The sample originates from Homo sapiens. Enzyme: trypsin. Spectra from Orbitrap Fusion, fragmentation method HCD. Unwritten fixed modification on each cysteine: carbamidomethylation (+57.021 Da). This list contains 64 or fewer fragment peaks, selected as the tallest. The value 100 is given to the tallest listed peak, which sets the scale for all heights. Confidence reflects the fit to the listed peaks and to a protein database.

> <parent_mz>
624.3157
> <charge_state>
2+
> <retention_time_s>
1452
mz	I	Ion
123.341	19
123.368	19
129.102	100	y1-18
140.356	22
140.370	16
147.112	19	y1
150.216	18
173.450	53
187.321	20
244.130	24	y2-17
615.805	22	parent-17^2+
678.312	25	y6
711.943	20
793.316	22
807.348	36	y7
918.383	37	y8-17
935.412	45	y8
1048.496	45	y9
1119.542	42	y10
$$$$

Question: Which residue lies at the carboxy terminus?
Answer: Lysine, symbol K.

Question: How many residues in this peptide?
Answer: It has 11 residues.

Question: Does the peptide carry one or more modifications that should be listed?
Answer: No, nothing to report.

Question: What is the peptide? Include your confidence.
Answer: KAIQESNDTNK
Est. probability: 99%

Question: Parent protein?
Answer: UPF0729 protein C18orf32 (C18orf32, Q8TCD1), residues 39 to 49.

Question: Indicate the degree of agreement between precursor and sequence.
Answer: Theory gives m/z 624.3149; the error is then +1.2 ppm.